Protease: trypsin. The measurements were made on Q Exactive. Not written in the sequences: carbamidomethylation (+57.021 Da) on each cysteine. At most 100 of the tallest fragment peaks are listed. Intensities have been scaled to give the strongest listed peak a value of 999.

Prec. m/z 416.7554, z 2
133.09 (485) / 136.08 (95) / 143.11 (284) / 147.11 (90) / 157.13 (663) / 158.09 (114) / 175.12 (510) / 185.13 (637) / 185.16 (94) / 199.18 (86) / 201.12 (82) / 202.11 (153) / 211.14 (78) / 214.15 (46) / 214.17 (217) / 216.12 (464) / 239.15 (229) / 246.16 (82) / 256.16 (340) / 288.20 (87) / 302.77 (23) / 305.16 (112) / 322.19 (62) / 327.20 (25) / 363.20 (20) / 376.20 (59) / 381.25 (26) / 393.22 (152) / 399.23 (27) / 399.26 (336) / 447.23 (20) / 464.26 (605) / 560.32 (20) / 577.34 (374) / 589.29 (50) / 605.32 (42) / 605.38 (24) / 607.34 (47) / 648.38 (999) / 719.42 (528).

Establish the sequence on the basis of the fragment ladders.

Precursor m/z 416.7554 at 2+ works out to 831.496 Da neutral mass.

y ladder from the C-terminus, baseline water + proton = 19.018:
y1 175.12: +156.10 = R
y2 322.19: +147.07 = F
y3 393.22: +71.03 = A
y4 464.26: +71.04 = A
y5 577.34: +113.08 = L/I
y6 648.38: +71.04 = A
y7 719.42: +71.04 = A
Remaining mass between the last y ion and MH+: 113.08 = L/I

The b-ion series, read from the N-terminus, with a start of 1.007 (one proton):
b2 185.13: +184.12 = a mass that would fit A + L/I
b3 256.16: +71.03 = A

The assignment is LAALAAFR, and calculation gives its mass as 831.497 Da. The ladders do not distinguish L from I.

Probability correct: 99%
Assignments: 157.13 -> a2, 158.09 -> y1-NH3, 175.12 -> y1, 185.13 -> b2, 256.16 -> b3, 305.16 -> y2-NH3, 322.19 -> y2, 327.20 -> int AALA, 376.20 -> y3-NH3, 393.22 -> y3, 447.23 -> y4-NH3, 464.26 -> y4, 560.32 -> y5-NH3, 577.34 -> y5, 648.38 -> y6, 719.42 -> y7